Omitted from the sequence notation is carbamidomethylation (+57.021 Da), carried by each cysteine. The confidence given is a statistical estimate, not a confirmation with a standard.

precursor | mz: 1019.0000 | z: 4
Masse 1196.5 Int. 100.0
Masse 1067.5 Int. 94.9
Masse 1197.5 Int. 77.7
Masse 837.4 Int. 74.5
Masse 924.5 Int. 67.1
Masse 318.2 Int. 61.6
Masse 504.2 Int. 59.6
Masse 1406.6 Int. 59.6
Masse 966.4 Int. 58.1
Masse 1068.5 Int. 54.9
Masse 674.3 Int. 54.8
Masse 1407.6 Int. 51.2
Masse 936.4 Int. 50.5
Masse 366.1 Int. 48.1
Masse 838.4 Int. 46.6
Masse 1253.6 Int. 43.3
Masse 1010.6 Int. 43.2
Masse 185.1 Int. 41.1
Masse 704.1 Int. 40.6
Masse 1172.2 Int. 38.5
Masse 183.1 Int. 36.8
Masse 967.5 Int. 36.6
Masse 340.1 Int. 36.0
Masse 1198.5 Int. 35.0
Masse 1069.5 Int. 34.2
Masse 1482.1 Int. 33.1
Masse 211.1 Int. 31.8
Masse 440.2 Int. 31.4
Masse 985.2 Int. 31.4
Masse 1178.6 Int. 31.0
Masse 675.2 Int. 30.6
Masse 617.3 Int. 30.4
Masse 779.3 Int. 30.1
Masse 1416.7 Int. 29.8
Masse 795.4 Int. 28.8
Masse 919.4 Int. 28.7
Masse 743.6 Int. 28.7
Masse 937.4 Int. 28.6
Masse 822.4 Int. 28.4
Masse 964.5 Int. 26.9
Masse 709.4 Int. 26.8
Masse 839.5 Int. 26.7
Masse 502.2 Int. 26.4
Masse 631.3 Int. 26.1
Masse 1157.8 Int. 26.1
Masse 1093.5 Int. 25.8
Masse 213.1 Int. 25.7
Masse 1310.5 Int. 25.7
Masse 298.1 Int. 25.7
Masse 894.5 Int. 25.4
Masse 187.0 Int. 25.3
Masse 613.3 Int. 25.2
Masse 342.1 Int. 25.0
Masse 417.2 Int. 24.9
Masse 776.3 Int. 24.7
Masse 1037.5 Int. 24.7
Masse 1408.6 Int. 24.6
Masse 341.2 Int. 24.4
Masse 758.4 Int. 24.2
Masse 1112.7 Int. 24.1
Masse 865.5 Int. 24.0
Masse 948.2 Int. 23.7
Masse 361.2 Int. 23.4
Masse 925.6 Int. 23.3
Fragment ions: nothing assigned
Shortlist: unknown

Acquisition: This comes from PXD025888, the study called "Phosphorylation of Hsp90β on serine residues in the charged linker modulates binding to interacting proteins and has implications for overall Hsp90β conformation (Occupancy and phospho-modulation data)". The sample comes from Homo sapiens. Mass spectrometer: Orbitrap Fusion. MS2 resolution: low (0.5 m/z tolerance).